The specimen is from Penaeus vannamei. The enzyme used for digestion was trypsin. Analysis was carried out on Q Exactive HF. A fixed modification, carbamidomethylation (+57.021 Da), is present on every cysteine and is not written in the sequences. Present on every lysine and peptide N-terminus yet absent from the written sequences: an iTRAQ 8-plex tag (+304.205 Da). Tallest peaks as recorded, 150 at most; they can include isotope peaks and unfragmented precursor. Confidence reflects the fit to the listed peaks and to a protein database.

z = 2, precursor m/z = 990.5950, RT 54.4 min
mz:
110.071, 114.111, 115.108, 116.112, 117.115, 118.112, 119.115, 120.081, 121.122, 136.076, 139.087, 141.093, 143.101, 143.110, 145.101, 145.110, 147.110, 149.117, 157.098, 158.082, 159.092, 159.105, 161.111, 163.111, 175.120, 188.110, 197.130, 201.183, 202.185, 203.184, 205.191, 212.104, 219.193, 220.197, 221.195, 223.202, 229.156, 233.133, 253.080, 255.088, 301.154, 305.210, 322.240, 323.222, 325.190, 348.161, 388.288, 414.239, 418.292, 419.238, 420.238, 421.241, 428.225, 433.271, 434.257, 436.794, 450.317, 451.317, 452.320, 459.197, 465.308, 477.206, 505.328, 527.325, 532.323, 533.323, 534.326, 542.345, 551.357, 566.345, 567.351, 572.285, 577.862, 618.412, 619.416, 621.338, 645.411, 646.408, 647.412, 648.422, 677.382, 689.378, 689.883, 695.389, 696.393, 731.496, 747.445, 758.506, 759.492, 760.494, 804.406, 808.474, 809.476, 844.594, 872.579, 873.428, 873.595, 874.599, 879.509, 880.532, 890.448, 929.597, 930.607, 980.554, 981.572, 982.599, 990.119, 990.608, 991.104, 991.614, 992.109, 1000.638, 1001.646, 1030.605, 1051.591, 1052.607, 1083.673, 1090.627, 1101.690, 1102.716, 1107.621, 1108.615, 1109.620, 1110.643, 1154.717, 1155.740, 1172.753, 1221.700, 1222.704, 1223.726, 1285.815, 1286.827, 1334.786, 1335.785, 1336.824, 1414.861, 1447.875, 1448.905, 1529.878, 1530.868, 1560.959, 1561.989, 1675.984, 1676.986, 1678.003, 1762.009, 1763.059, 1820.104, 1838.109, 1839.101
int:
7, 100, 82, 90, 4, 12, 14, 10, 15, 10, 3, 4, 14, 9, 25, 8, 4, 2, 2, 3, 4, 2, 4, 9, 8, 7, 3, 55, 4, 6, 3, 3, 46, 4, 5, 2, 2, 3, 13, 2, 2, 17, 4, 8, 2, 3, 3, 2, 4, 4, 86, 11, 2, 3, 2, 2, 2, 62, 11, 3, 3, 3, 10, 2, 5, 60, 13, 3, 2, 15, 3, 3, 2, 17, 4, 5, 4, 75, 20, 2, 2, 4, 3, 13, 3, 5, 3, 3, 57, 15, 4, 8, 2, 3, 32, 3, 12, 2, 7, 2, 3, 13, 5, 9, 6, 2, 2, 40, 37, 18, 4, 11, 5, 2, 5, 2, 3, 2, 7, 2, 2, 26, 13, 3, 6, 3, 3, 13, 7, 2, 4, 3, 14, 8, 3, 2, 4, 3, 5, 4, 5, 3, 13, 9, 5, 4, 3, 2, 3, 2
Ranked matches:
1. DLILLGATAIEDK, 99%
Calculated mass: 1979.1764 Da
Cleavages seen: 12 of 12
Taxon: Penaeus vannamei
Neutral mass: 1979.175 Da
Stretches of unproven order: none
Assignments:
* 114.111 = tag reporter
* 116.112 = tag reporter
* 420.238 = b(1)
* 115.108 = tag reporter
* 646.408 = b(3)
* 451.317 = y(1)
* 533.323 = b(2)
* 759.492 = b(4)
* 872.579 = b(5)
* 1108.615 = y(8)
* 647.412 = b(3) 13C
* 618.412 = a(3)
* 566.345 = y(2)
* 121.122 = tag reporter
* 760.494 = b(4) 13C
* 1334.786 = y(10)
* 119.115 = tag reporter
* 695.389 = y(3)
* 1221.700 = y(9)
* 929.597 = b(6)
* 534.326 = b(2) 13C
* 1109.620 = y(8) 13C
* 118.112 = tag reporter
* 1000.638 = b(7)
* 452.320 = y(1) 13C
* 421.241 = b(1) 13C
* 505.328 = a(2)
* 980.554 = y(6)
* 808.474 = y(4)
* 1335.785 = y(10) 13C
* 879.509 = y(5)
* 1222.704 = y(9) 13C
* 1101.690 = b(8)
* 1154.717 = b(9)-H2O
* 1001.646 = b(7) 13C
* 731.496 = a(4)
* 930.607 = b(6) 13C
* 1529.878 = b(12)
* 1051.591 = y(7)
* 1560.959 = y(12)
* 619.416 = a(3) 13C
* 1447.875 = y(11)
* 117.115 = tag reporter
* 1285.815 = b(10)
* 1083.673 = b(8)-H2O
* 696.393 = y(3) 13C
* 1286.827 = b(10) 13C
* 567.351 = y(2) 13C
* 809.476 = y(4) 13C
* 677.382 = y(3)-H2O
* 1414.861 = b(11)